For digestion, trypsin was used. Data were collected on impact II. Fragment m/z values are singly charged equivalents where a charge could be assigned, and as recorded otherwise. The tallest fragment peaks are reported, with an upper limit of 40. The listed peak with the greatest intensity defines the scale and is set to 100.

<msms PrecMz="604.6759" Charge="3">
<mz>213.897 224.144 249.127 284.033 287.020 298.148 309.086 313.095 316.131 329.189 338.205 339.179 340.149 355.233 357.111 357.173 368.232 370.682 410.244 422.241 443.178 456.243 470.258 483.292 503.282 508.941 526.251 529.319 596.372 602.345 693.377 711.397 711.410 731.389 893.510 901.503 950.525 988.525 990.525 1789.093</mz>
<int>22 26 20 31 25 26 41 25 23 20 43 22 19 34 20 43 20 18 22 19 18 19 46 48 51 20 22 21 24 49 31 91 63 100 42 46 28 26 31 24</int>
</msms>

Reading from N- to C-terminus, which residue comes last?
That is lysine (K).

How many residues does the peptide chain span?
A total of 16 residues.

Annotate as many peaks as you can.
503.282 (y4) | 602.345 (y5) | 731.389 (y6) | 901.503 (y8) | 988.525 (y9) | 355.233 (b3) | 483.292 (b4) | 596.372 (b5) | 711.410 (b6) | 338.205 (b3-NH3) | 893.510 (b8-H2O) | 950.525 (b9-H2O) | 357.173 (QLD internal) | 456.243 (LEVN internal) | 470.258 (LQLD internal)

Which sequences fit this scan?
QLLQLDISGLEVNLEK 99%

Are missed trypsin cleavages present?
The peptide contains none.